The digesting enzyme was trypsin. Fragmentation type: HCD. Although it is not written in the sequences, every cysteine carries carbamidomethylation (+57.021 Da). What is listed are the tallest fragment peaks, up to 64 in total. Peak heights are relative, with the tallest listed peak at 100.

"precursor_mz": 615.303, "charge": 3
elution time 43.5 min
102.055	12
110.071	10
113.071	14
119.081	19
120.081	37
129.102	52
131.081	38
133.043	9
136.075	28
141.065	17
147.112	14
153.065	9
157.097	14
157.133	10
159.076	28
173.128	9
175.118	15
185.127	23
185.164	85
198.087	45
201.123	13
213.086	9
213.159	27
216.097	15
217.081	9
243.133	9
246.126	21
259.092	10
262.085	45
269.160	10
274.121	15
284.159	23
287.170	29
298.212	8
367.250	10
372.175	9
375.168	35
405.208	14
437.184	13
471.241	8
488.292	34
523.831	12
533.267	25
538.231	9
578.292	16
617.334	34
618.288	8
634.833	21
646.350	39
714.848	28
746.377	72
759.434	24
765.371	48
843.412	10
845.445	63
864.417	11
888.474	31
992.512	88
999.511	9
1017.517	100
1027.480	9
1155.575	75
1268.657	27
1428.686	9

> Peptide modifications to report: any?
No, none.

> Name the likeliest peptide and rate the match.
ASGVTCLYFVEEGQRK, high

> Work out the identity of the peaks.
147.11: y1, 488.29: y4, 617.33: y5, 746.38: y6, 845.45: y7, 992.51: y8, 1155.58: y9, 578.29: y9++, 1268.66: y10, 634.83: y10++, 1428.69: y11, 714.85: y11++, 765.37: y12++, 843.41: y14++, 159.08: b2, 216.10: b3, 129.10: y1-H2O, 141.07: b2-H2O, 198.09: b3-H2O, 131.08: a2, 157.10: int. GV, 173.13: int. VT-CO, 201.12: int. VT, 246.13: int. CL-CO, 259.09: int. EE, 262.09: int. TC, 274.12: int. CL, 375.17: int. TCL, 437.18: int. CLY, 538.23: int. TCLY, 102.06: E immonium, 120.08: F immonium, 133.04: C(cam) immonium, 136.08: Y immonium